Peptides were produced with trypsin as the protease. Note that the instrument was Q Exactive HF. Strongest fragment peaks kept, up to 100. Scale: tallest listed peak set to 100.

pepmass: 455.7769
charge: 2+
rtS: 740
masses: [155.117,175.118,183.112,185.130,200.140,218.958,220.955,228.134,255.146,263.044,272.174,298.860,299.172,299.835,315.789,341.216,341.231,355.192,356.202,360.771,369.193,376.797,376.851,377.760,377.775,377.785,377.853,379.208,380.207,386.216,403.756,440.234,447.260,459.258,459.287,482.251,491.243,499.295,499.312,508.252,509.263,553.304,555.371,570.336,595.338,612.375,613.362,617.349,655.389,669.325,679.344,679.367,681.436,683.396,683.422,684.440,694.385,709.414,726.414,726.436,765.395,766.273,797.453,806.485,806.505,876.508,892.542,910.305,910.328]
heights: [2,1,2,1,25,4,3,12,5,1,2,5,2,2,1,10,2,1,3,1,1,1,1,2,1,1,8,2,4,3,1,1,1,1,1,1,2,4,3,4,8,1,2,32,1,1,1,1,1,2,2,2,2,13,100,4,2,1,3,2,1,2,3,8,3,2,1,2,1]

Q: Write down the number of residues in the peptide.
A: Residues: 8.

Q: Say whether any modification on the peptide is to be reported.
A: No reportable modification.

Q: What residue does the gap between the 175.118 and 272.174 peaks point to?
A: The residue matching the gap of 97.056 is proline (P), residue mass 97.053.

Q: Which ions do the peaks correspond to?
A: 683.422 -> y6; 570.336 -> y5; 200.140 -> a2; 228.134 -> b2; 341.216 -> b3; 255.146 -> y2-NH3; 386.216 -> y3; 272.174 -> y2; 299.172 -> int. IAN; 369.193 -> y3-NH3; 175.118 -> y1; 185.130 -> int. IA; 447.260 -> parent-NH3²⁺; 553.304 -> y5-NH3; 440.234 -> y4-NH3

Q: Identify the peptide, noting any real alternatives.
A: NILIANPR
Match probability: 0.95

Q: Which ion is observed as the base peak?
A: The ion y6 accounts for m/z 683.422: the last 6 residues (LIANPR), charge 1+.

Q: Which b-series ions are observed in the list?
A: b2 and b3.

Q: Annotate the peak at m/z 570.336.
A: The ion at m/z 570.336 is y5, corresponding to the last 5 residues (IANPR), charge 1+.